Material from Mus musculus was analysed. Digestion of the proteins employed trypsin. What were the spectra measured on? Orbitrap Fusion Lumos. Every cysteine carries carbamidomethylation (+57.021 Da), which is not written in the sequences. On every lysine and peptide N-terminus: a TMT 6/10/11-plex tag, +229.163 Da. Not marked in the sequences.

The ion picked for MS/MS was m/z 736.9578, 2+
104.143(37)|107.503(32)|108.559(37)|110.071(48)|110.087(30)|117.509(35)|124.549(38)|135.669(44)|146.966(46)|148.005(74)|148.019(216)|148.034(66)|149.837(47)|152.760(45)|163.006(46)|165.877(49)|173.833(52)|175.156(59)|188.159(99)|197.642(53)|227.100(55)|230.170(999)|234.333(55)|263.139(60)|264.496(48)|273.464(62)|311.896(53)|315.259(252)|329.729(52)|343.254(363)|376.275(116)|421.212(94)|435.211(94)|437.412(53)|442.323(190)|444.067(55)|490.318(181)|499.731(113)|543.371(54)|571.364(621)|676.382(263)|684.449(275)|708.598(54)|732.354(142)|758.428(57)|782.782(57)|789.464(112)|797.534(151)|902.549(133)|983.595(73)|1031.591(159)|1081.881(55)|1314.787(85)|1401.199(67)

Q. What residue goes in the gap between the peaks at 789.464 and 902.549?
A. gap=113.085; residue=leucine or isoleucine (L/I); residue mass=113.084

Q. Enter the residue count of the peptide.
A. Length: 9 residues.

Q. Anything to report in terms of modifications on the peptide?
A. No, none to report.

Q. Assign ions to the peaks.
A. 376.275: y1 +K, 490.318: y2 +N, 676.382: y4 +GE, 789.464: y5 +I, 902.549: y6 +L, 1031.591: y7 +E, 343.254: b1 +L, 442.323: b2 +V, 571.364: b3 +E, 684.449: b4 +L, 797.534: b5 +I, 983.595: b7 +GE, 315.259: a1, 543.371: a3, 230.170: intact tag

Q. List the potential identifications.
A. LVELIGENK
Probability: 99%
Competing matches: none found